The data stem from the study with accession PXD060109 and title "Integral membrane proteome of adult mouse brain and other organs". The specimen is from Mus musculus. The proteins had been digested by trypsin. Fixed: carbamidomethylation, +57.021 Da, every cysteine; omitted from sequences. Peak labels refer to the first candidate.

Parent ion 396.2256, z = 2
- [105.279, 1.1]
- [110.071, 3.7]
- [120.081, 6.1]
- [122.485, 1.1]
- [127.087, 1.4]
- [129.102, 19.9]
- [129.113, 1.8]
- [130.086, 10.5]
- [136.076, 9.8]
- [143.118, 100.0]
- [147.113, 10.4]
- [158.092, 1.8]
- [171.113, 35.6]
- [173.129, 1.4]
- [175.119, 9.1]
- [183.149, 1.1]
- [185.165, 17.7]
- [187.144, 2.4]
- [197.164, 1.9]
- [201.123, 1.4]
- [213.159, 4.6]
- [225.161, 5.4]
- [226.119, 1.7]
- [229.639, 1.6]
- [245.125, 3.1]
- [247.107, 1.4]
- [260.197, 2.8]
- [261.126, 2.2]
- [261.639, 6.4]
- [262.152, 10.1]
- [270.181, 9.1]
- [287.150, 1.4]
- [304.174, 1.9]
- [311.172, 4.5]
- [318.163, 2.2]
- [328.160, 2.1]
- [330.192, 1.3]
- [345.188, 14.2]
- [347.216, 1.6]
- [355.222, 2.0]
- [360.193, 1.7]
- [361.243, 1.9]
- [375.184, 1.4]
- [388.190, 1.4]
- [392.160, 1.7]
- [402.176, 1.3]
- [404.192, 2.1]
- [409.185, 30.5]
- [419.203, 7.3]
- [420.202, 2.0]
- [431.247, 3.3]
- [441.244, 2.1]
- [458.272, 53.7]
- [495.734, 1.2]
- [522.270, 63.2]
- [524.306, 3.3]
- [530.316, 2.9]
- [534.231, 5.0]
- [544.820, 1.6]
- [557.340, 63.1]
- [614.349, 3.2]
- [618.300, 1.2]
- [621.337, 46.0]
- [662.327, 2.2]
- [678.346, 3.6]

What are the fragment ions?
175.119 = y1, 262.152 = y2, 409.185 = y3, 522.270 = y4, 261.639 = y4^2+, 621.337 = y5, 311.172 = y5^2+, 171.113 = b2, 270.181 = b3, 158.092 = y1-NH3, 245.125 = y2-NH3, 345.188 = y3-CH4SO, 392.160 = y3-NH3, 458.272 = y4-CH4SO, 229.639 = y4-CH4SO^2+, 557.340 = y5-CH4SO, 143.118 = a2, 185.165 = internal-LV-CO, 213.159 = internal-LV, 261.126 = internal-LM[Oxidation], 360.193 = internal-VLM[Oxidation], 129.113 = imm(R)

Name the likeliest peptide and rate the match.
GLVLM[Oxidation]SR
Posterior probability: 0.99
Apparently also in the isolation window: RFDDKYTLK/3 at m/z 395.88, with 147.113 = y1, 260.197 = y2, 304.174 = b2, 361.243 = y3, 419.203 = b3, 524.306 = y4, 534.231 = b4, 662.327 = b5